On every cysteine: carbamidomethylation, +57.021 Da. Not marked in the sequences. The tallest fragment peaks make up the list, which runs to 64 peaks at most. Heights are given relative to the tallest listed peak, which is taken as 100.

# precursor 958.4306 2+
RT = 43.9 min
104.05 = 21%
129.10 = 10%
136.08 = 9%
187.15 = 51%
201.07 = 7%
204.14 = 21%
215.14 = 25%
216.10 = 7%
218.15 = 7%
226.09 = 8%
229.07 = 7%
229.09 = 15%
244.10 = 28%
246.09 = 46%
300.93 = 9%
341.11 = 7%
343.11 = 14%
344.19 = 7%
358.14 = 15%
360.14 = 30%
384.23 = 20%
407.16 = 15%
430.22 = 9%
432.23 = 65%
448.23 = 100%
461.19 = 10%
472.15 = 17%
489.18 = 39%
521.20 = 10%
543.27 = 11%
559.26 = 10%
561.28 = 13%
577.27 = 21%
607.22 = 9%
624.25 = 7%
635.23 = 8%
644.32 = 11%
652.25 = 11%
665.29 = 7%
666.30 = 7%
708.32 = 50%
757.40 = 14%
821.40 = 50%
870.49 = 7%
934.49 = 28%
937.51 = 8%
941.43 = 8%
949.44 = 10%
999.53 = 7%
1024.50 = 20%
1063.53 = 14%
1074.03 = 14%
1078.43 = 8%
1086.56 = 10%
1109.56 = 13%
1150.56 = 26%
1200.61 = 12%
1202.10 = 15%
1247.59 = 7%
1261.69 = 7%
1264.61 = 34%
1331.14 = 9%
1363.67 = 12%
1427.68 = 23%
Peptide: MNNEYNSEIIMEPM[Oxidation]GK (confidence 95%)
Error: +15.9 ppm
Intensity explained: 71%
Backbone bonds with an ion: 12 of 15
Observed mass: 1914.847 Da
Order not shown by the fragments: M1-N2, P13-M14, G15-K16
Peak assignments: 104.05 = Imm-M, 129.10 = y1-18, 136.08 = Imm-Y, 204.14 = y2, 216.10 = int(NE-28), 226.09 = int(NE-18), 229.07 = b2-17, 229.09 = int(NN), 244.10 = int(NE), 246.09 = b2, 343.11 = b3-17, 358.14 = int(NNE), 360.14 = b3, 384.23 = y4-64, 407.16 = int(NEY), 430.22 = y4-18, 448.23 = y4, 461.19 = a4, 472.15 = b4-17, 489.18 = b4, 521.20 = int(NNEY), 559.26 = y5-18, 577.27 = y5, 624.25 = a5, 635.23 = b5-17, 644.32 = y6-64, 652.25 = b5, 708.32 = y6, 757.40 = y7-64, 821.40 = y7, 870.49 = y8-64, 934.49 = y8, 999.53 = y9-64, 1063.53 = y9, 1078.43 = b9-17, 1086.56 = y10-64, 1150.56 = y10, 1200.61 = y11-64, 1247.59 = y11-17, 1264.61 = y11, 1363.67 = y12-64, 1427.68 = y12

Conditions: Conditions of this sample: material: bacterial cells; medium: meat simulation medium; time: exponential growth phase. Enzyme: trypsin. Spectra from Q Exactive HF-X, fragmentation method HCD.